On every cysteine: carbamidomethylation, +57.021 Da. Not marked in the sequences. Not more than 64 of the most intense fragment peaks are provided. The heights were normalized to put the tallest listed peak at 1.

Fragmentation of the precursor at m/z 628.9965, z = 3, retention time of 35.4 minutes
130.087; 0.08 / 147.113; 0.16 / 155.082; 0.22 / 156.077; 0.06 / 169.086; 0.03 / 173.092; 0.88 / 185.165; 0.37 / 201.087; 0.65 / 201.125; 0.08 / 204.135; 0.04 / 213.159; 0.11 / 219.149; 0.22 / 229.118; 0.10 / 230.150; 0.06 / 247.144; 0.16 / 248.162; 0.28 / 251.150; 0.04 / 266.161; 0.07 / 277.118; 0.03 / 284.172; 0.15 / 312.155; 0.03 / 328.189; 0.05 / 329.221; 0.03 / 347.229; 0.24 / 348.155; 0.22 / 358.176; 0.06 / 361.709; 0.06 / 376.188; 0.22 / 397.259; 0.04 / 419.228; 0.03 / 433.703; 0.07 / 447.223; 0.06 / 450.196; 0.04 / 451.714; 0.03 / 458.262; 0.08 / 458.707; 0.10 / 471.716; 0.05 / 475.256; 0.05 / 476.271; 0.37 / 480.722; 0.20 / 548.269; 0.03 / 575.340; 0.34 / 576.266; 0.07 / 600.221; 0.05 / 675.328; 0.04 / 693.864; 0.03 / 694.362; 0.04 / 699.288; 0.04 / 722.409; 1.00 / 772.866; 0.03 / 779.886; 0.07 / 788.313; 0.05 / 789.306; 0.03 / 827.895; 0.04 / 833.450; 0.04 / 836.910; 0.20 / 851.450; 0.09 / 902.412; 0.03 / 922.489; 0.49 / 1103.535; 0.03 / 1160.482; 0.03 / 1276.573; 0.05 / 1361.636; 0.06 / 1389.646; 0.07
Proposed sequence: LVNGDTSCSGRLEVLHK (prob. 90%)
Chemical formula: C78H133N25O27S
Share of listed intensity explained: 16%
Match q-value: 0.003
Protein: CD5 molecule like (CD5L, A6QNW7)
Location: 345-361
Protein's organism: Bos taurus
Precursor neutral mass: 1883.968 Da
Stretches of unproven order: L1-V2, G4-D5, T6-E13
Labelled peaks:
a2	185.165
y15^2	836.910
y1	147.113
y2	284.172
b2	213.159
y1-NH3	130.087
b13	1389.646
y2-H2O	266.161
y14^2	779.886
y3	397.259
y12^2 iso1	694.362
y12^2	693.864

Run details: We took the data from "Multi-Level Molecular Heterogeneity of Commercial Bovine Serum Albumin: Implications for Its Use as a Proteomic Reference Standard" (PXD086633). Taxon: Bos taurus. Denatured in 6 M guanidine-HCl with DTT, alkylated with iodoacetamide, desalted, trypsin digested overnight (50:1), C18 desalted; 1 pmol analysed by nanoflow LC-MS/MS on a Q Exactive. Protein digestion was performed with trypsin. Recorded with HCD fragmentation (instrument: Q Exactive).